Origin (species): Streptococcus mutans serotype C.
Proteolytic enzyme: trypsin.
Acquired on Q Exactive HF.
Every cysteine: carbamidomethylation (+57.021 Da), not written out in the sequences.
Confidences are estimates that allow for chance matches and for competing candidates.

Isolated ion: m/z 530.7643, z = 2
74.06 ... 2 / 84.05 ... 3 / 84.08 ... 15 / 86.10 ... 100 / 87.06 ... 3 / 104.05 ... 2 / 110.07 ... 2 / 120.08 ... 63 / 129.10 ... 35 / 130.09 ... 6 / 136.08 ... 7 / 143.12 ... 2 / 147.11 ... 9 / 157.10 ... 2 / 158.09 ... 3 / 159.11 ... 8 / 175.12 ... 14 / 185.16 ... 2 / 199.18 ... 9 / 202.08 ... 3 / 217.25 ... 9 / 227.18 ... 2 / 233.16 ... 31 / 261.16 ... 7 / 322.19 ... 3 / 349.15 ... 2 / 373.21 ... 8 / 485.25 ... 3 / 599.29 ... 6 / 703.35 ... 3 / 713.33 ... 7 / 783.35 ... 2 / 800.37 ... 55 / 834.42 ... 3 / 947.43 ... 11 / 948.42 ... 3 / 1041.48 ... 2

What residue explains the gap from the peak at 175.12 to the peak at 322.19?
Gap of 147.07 observed, consistent with residue mass 147.07 for phenylalanine (F).

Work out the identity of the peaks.
y1 = 175.12 | y2 = 322.19 | y3 = 485.25 | y4 = 599.29 | y5 = 713.33 | y6 = 800.37 | y7 = 947.43 | b2 = 261.16 | y1-NH3 = 158.09 | a2 = 233.16 | int. SN = 202.08 | int. FSN = 349.15 | L/I immonium = 86.10 | N immonium = 87.06 | F immonium = 120.08 | Y immonium = 136.08

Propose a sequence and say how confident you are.
  LFSNNYFR (confidence 99%)

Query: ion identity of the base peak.
The signal at m/z 86.10 corresponds to L/I immonium, namely the immonium ion of leucine or isoleucine.

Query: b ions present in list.
b2.